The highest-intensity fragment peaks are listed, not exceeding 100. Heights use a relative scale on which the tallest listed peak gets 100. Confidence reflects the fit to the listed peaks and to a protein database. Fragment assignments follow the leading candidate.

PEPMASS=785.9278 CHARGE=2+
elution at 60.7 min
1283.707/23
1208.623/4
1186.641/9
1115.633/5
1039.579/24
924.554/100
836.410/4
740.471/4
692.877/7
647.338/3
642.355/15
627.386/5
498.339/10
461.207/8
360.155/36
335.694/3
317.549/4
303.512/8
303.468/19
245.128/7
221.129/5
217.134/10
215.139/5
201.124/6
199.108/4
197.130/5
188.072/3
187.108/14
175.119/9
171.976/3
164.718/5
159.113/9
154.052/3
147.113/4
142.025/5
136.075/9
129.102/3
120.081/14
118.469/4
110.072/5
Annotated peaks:
924.554 → y8
360.155 → int. PFD
1039.579 → y9
1283.707 → y11
642.355 → y11^2
120.081 → F immonium
187.108 → b2
498.339 → y4
217.134 → int. PF-CO
159.113 → a2
175.119 → y1
1186.641 → y10
461.207 → int. TPFD
245.128 → int. PF
692.877 → y12^2
201.124 → int. VT
627.386 → y5
740.471 → y6
199.108 → int. TP
Matches:
* SVTPFDPSLEPLLR, secure, 99%
Chemical formula: C72H115N17O22 | Theoretical neutral mass: 1569.8403 Da | Precursor error: +0.5 ppm | Share of listed intensity explained: 74% | Cleavages seen: 9 of 13 | Taxon: Drosophila melanogaster | Precursor neutral mass: 1569.841 Da | Order not shown by the fragments: S1-V2, P7-S8, P11-L13

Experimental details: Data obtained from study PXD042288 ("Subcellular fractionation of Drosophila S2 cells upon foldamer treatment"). The sample under study is from Drosophila melanogaster. The study examines how synthetic foldamers that mimic double-stranded DNA affect the chromatin-bound proteome, with a focus on interference with the origin recognition complex. Drosophila cells were grown with 10 µM foldamer or without foldamer for 48 h, then separated into subcellular fractions for proteomic comparison. Conditions of this sample: material: cultured cells; medium: Schneider's Drosophila medium; time: 48 h. The enzyme used for digestion was trypsin. For these measurements the instrument was Q Exactive HF and fragmentation was done by HCD.